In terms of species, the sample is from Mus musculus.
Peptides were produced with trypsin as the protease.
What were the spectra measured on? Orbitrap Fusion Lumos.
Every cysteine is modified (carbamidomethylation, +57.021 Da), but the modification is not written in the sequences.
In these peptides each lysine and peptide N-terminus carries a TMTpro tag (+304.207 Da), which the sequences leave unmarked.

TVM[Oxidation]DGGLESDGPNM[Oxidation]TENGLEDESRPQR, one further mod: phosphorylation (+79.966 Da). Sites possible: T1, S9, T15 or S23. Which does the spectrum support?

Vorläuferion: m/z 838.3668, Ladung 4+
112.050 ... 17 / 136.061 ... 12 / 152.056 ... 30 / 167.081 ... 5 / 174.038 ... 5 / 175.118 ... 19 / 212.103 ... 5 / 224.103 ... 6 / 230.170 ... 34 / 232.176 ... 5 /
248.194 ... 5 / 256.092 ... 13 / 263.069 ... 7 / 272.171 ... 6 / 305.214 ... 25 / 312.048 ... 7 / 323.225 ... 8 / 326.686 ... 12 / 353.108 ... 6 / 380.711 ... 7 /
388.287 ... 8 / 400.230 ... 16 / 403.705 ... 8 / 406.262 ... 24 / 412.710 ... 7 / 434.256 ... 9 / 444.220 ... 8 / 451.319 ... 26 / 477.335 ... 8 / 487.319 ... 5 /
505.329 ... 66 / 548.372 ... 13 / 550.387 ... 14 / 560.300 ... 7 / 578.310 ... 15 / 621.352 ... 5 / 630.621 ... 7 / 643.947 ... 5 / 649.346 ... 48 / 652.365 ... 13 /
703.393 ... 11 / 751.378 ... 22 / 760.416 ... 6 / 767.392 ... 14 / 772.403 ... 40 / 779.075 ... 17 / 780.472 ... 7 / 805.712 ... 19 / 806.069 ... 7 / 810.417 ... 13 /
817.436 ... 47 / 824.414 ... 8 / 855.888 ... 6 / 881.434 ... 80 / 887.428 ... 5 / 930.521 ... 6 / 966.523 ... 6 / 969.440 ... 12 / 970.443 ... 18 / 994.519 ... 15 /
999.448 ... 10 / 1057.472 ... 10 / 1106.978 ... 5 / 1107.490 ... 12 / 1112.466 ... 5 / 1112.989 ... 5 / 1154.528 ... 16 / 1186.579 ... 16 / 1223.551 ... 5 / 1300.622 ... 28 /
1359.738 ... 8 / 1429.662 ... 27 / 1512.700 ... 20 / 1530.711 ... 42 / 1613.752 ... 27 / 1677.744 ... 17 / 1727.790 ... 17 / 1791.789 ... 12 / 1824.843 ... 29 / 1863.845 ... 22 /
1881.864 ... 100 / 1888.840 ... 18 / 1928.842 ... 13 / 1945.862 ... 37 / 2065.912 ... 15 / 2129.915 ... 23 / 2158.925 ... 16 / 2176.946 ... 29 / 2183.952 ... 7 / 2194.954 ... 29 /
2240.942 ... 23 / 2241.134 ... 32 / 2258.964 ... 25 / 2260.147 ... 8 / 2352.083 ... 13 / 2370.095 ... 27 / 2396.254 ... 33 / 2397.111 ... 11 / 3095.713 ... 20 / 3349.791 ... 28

Modification at S9 explains y13 at 1530.711, y16 at 1888.840 and y17 at 1945.862; modification at T15 does not. A fit to b1 at 406.262, b2 at 505.329 and b6 at 881.434 is obtained with S9 and not with T1. y6 at 772.403, y13 at 1530.711 and y17 at 1945.862 can be explained by S9 but not by S23. It sits on S9: TVM[Oxidation]DGGLES[Phospho]DGPNM[Oxidation]TENGLEDESRPQR.

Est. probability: 95%
Fragment ions: 175.118 y1; 305.214 cleaved tag; 400.230 y3; 406.262 b1; 444.220 y7²⁺; 477.335 a2; 487.319 b2-H2O; 505.329 b2; 652.365 b3; 703.393 b4-CH4SO; 760.416 b5-CH4SO; 767.392 b4; 772.403 y6; 817.436 b6-CH4SO; 824.414 b5; 881.434 b6; 887.428 y7; 930.521 b7-CH4SO; 966.523 a7; 994.519 b7; 999.448 y8-NH3; 1186.579 y10; 1300.622 y11; 1429.662 y12; 1512.700 y13-H2O; 1530.711 y13; 1613.752 y14-CH4SO; 1677.744 y14; 1727.790 y15-CH4SO; 1791.789 y15; 1824.843 y16-CH4SO; 1881.864 y17-CH4SO; 1888.840 y16; 1928.842 y17-NH3; 1945.862 y17; 2129.915 y19-H3PO4; 2258.964 y20-H3PO4